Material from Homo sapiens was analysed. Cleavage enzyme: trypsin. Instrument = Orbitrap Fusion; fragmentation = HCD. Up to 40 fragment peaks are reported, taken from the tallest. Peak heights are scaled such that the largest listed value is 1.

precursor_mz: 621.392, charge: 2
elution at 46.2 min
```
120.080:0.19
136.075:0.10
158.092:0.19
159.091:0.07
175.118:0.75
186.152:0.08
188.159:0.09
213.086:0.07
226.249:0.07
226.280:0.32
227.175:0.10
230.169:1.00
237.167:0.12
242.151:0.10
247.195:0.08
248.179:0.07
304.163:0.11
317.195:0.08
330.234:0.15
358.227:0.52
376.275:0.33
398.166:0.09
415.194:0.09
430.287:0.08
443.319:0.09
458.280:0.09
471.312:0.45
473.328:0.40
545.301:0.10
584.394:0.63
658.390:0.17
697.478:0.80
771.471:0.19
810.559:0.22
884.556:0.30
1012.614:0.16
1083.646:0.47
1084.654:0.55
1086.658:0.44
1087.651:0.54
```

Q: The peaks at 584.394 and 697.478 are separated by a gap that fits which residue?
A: Peak-to-peak difference 113.084; matches leucine or isoleucine (L/I), residue mass 113.084.

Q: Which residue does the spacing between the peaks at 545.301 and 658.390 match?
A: The distance between the peaks is 113.089, which fits the residue mass of leucine or isoleucine (L/I), 113.084.

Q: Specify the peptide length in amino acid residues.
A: 8 residues long.

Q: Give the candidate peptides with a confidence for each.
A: [TMT6plex]-QLLLIQER
Match confidence: high, 99%

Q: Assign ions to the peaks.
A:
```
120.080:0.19 none
136.075:0.10 none
158.092:0.19 y1-NH3
159.091:0.07 none
175.118:0.75 y1
186.152:0.08 none
188.159:0.09 none
213.086:0.07 none
226.249:0.07 none
226.280:0.32 none
227.175:0.10 int. LL
230.169:1.00 whole tag
237.167:0.12 none
242.151:0.10 int. IQ
247.195:0.08 none
248.179:0.07 none
304.163:0.11 y2
317.195:0.08 none
330.234:0.15 a1
358.227:0.52 b1
376.275:0.33 none
398.166:0.09 none
415.194:0.09 y3-NH3
430.287:0.08 none
443.319:0.09 a2
458.280:0.09 none
471.312:0.45 b2
473.328:0.40 none
545.301:0.10 y4
584.394:0.63 b3
658.390:0.17 y5
697.478:0.80 b4
771.471:0.19 y6
810.559:0.22 b5
884.556:0.30 y7
1012.614:0.16 none
1083.646:0.47 none
1084.654:0.55 none
1086.658:0.44 none
1087.651:0.54 none
```

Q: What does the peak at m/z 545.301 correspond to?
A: The ion at m/z 545.301 is y4, corresponding to the last 4 residues (IQER), charge 1+.

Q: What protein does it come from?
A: Nuclear receptor-binding factor 2 (NRBF2, Q96F24), residues 67 to 74.

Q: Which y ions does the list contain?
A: y1, y2, y4, y5, y6 and y7.